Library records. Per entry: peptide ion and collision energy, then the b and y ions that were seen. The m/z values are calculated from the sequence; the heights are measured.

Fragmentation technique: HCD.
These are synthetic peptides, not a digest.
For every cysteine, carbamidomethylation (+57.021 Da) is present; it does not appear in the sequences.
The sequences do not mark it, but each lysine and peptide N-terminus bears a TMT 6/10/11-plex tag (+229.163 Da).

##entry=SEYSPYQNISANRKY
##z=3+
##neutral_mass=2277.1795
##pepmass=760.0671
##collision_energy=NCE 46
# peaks
446.245:1000 b_2
696.340:960 b_4
609.308:670 b_3
317.202:360 b_1
539.339:170 y_2
956.456:130 b_6
967.552:110 y_6
1084.515:60 b_7
1194.679:50 y_8
1080.636:40 y_7
597.843:30 y_8^2
791.931:30 y_11^2
793.393:30 b_5

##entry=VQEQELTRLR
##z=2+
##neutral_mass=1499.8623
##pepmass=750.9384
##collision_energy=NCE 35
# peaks
329.239:1000 b_1
175.119:810 y_1
843.441:590 b_5
457.297:540 b_2
586.340:540 b_3
714.398:380 b_4
607.341:340 b_8^2
288.203:320 y_2
663.883:210 b_9^2
658.436:190 y_5
956.525:170 b_6
1172.638:170 y_9
1326.758:160 b_9
915.537:140 y_7
444.304:120 y_3
1057.573:90 b_7
545.352:80 y_4
586.823:60 y_9^2
1213.674:60 b_8
1044.580:50 y_8

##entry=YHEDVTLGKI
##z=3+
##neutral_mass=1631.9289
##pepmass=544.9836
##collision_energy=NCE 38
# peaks
387.685:1000 b_4^2
546.381:480 y_3
659.465:200 y_4
774.362:180 b_4
530.292:130 b_2
760.513:130 y_5
330.171:100 b_3^2
437.219:100 b_5^2
265.650:70 b_2^2
489.360:70 y_2
393.234:60 b_1
487.743:40 b_6^2
659.335:40 b_3
873.430:40 b_5
859.581:20 y_6

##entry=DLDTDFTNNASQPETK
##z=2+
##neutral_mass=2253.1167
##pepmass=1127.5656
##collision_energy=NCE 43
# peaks
789.383:1000 b_5
573.308:930 b_3
345.197:880 b_1
703.419:760 y_4
477.323:440 y_2
376.276:360 y_1
458.281:240 b_2
936.451:230 b_6
1151.542:110 b_8
674.356:100 b_4
606.366:70 y_3
1037.499:60 b_7
1265.585:60 b_9
918.509:50 y_6

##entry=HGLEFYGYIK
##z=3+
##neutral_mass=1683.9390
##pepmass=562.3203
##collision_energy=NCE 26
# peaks
376.276:1000 y_1
709.445:760 y_4
489.360:640 y_2
517.269:510 b_7^2
407.226:500 b_5^2
813.446:400 b_5
333.692:290 b_4^2
666.377:290 b_4
652.423:250 y_3
1033.530:230 b_7
488.758:160 b_6^2
872.508:120 y_5
1196.594:90 b_8
537.335:70 b_3
976.509:70 b_6
326.715:60 y_3^2
598.801:60 b_8^2
424.251:50 b_2
245.184:40 y_2^2
269.171:40 b_3^2
367.229:40 b_1
436.758:40 y_5^2
1019.576:40 y_6